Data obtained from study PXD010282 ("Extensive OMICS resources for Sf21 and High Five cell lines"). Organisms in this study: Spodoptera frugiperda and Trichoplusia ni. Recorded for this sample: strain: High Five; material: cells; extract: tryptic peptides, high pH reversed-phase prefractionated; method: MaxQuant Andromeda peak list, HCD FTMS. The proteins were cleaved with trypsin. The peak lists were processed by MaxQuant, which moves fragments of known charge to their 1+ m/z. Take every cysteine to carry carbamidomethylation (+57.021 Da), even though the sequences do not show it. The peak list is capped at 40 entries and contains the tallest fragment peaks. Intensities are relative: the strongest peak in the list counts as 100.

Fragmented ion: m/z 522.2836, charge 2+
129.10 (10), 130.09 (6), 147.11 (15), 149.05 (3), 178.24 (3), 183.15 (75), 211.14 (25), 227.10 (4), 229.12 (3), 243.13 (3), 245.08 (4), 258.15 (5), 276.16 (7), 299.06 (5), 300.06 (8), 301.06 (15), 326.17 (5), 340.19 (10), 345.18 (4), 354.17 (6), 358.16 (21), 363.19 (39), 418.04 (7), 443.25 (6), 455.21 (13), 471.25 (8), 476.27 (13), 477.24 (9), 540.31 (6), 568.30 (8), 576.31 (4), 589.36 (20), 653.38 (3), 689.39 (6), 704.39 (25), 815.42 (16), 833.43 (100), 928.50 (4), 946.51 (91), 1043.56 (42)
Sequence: PLEDLLSEK 99%
Monoisotopic mass: 1042.5546 Da | Precursor error: -1.9 ppm | Termini: one end was not made by the enzyme | Residues the ladder does not order: none
What each peak is:
mz,ion
833.43,y7
946.51,y8
183.15,a2
1043.56,precursor
363.19,y3
211.14,b2
704.39,y6
358.16,int. LED
589.36,y5
815.42,y7-H2O
147.11,y1
455.21,b4
476.27,y4
129.10,y1-H2O
340.19,b3
568.30,b5
471.25,int. LEDL
276.16,y2
130.09,y1-NH3
540.31,a5
443.25,int. LLSE
258.15,y2-H2O
928.50,y8-H2O
245.08,int. ED
345.18,y3-H2O
243.13,int. LE
229.12,int. DL